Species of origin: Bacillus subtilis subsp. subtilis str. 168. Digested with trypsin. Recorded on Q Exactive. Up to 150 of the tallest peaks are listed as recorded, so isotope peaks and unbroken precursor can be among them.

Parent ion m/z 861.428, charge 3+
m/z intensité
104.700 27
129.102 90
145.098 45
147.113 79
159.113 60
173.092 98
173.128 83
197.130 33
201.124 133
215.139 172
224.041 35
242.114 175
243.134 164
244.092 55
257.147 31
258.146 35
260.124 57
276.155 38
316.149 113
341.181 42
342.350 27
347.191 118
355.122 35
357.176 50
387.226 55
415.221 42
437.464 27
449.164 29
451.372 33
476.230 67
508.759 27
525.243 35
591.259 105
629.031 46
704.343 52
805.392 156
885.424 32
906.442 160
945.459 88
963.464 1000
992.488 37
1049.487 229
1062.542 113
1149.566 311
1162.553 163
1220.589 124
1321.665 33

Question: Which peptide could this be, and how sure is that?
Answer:
1) ISDVM(+15.99)TKEELVTASVGTTLDEAEK: 0.99

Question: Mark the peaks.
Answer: y9 963.46; y11 1149.57; b9 1049.49; internal-TAS-H2O 242.11; internal-TL 215.14; internal-EL 243.13; b10 1162.55; y8 906.44; y7 805.39; b2 201.12; y12 1220.59; y3 347.19; y10 1062.54; b3 316.15; y5 591.26; internal-TA 173.09; y1-H2O 129.10; y9-H2O 945.46; a2 173.13; y1 147.11; y4 476.23; internal-TAS 260.12; a4 387.23; y6 704.34; internal-TA-CO 145.10; b4 415.22; y2 276.16; y2-H2O 258.15; b9 2+ 525.24; y13 1321.67; internal-TL-H2O 197.13

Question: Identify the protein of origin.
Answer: Inosine-5'-monophosphate dehydrogenase (guaB, P21879), residues 153 to 176.

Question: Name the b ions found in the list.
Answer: b2, b3, b4, b9 and b10.

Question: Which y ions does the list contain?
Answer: y1, y2, y3, y4, y5, y6, y7, y8, y9, y10, y11, y12 and y13.